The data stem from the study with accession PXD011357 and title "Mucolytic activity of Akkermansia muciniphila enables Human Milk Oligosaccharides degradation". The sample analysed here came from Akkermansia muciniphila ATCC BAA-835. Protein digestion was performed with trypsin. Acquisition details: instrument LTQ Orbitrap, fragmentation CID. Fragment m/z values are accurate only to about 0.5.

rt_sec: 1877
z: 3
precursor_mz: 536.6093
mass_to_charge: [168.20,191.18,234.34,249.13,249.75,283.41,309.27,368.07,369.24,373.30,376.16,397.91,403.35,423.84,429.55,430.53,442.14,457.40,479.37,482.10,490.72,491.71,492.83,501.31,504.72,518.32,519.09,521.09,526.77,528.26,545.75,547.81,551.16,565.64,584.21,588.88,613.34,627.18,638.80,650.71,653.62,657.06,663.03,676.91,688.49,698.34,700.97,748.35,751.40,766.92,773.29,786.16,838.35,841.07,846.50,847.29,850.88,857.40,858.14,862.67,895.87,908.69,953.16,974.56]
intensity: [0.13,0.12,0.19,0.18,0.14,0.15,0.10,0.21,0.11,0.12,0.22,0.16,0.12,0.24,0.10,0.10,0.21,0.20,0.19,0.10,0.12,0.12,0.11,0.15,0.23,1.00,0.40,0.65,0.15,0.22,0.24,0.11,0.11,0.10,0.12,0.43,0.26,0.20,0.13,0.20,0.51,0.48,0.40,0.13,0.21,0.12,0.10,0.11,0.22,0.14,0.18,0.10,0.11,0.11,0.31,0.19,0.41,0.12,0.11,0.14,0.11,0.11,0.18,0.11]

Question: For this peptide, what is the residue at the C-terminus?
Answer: Arginine, written R.

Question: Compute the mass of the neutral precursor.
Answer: 1606.806 Da [(m/z − 1.00728) × 3].

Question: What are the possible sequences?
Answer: LGIAYPEITEM(+15.99)QAR, 99%

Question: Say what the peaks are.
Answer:
521.09	y(4)
751.40	y(6)
545.75	y(9)^2+
663.03	y(11)^2+
518.32	b(5)
857.40	b(8)
429.55	b(8)^2+

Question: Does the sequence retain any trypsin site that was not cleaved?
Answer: Missed cleavages: none.

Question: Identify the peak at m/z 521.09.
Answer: The identity of the m/z 521.09 peak is y(4): the last 4 residues (MQAR), charge 1+.

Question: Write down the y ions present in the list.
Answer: y4, y6, y9 and y11.